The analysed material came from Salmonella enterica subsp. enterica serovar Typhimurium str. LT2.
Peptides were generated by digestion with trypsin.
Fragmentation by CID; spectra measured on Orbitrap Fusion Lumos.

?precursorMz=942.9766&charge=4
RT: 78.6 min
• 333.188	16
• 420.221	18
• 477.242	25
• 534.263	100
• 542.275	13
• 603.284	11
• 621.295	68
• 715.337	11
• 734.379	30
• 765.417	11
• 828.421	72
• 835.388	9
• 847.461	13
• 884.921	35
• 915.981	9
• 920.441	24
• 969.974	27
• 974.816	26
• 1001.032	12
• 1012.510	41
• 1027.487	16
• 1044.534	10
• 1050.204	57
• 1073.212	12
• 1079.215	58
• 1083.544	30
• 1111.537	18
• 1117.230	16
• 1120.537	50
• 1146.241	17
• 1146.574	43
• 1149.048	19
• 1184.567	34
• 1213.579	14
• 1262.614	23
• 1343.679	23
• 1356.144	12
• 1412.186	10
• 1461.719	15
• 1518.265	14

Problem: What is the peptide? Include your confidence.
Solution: RVSADGELPASPTSGDEVAVDSVGAGVGELVLLSGGSSAR (98%)

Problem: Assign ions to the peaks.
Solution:
  333.188 y3
  420.221 y4
  477.242 y5
  534.263 y6
  542.275 b11(2+)
  603.284 y7-H2O
  621.295 y7
  715.337 b7
  734.379 y8
  765.417 y17(2+)
  828.421 b8
  835.388 b17(2+)
  847.461 y9
  884.921 b18(2+)
  915.981 y20(2+)
  920.441 b19(2+)
  969.974 b20(2+)
  1001.032 y22(2+)
  1027.487 b21(2+)
  1083.544 b11
  1111.537 b23-H2O(2+)
  1120.537 b23(2+)
  1149.048 b24(2+)
  1184.567 b25(2+)
  1262.614 b27(2+)
  1343.679 y29(2+)
  1412.186 b30(2+)
  1461.719 b31(2+)
  1518.265 b32(2+)

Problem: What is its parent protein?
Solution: Bacterial microcompartment shell vertex protein PduN (pduN, Q9XDN3, Salmonella typhimurium), residues 29 to 68 (not unique: other genes encoding it, 2).

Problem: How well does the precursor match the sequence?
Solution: -1.1 ppm, based on a calculated m/z of 942.9776.

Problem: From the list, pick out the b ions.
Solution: b7, b8, b11, b17, b18, b19, b20, b21, b23, b24, b25, b27, b30, b31 and b32.

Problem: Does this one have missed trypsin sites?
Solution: Missed cleavages: 1; C-terminal to R1.